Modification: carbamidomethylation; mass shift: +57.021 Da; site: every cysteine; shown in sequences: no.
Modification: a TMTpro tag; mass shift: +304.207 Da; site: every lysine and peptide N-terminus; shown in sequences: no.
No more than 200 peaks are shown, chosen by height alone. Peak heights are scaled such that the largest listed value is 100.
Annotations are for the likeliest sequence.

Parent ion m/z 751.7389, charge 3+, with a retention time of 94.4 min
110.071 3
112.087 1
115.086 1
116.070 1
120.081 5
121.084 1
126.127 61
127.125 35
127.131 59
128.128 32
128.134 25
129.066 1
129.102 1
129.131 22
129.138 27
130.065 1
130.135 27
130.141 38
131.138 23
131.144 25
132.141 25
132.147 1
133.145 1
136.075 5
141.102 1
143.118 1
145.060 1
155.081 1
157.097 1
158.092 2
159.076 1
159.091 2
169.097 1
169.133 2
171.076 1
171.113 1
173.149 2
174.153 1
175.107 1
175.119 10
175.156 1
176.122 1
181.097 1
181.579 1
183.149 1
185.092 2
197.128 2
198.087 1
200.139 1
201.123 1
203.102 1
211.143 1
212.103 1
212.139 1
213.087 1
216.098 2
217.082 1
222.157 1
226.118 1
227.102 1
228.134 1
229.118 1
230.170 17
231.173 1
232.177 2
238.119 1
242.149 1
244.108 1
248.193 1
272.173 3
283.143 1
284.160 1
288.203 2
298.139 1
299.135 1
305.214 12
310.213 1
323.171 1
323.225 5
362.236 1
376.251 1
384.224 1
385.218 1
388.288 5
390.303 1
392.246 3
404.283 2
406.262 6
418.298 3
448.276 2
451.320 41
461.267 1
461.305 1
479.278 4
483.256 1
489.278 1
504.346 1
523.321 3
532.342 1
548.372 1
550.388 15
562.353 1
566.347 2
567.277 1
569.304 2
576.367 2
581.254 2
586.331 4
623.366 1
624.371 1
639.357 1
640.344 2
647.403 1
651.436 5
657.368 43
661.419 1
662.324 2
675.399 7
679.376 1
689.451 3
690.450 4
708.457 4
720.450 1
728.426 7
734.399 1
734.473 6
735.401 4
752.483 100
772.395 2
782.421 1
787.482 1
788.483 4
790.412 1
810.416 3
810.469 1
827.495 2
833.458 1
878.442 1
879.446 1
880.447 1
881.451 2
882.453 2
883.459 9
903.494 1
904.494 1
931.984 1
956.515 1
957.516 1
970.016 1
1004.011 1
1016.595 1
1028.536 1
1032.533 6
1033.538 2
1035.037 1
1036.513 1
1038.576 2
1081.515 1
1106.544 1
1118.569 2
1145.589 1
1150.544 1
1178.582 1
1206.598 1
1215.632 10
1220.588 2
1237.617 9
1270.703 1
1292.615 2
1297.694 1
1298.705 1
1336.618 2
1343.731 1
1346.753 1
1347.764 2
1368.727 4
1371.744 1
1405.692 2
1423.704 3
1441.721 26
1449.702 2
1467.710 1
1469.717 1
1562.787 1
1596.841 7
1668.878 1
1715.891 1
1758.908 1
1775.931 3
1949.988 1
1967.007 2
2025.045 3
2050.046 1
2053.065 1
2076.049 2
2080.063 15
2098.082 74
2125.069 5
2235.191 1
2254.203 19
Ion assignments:
y1 175.119
y2 288.203
y4 489.278
y5 586.331
y6 657.368
y7 772.395
y9 956.515
y12 1215.632
b1 392.246
b2 479.278
b4 675.399
b5 788.483
b7 1038.576
b10 1297.694
b11 1368.727
b13 1596.841
y1-NH3 158.092
y3-NH3 385.218
y5-NH3 569.304
y6-H2O 639.357
y6-NH3 640.344
b2-H2O 461.267
a4 647.403
internal SPV 284.160
internal PSN 299.135
internal PVI 310.213
imm(R-NH3) 112.087
whole tag 305.214
reporter ion 126.127
reporter ion 127.125
reporter ion 127.131
reporter ion 128.128
reporter ion 128.134
reporter ion 129.131
reporter ion 129.138
reporter ion 130.135
reporter ion 130.141
reporter ion 131.138
reporter ion 131.144
reporter ion 132.141
reporter ion 132.147
reporter ion 133.145
y1 isotope 176.122
b10 isotope 1298.705
Top hit: SSPVIIDASTAIDAPSNLR and a sodium ion in place of a proton (+21.982 Da), position not fixed by the fragments
Chance of being right: 90%
Protein: Fibronectin (Fn1, P11276)
Precursor neutral mass: 2252.195 Da

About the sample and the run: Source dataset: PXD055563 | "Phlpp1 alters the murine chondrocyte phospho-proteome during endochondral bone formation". The sample was prepared from Mus musculus. The sample: material: chondrocytes; extract: total protein (unenriched); fraction: 01. The proteins were cleaved with trypsin. Acquisition was done on Orbitrap Fusion Lumos.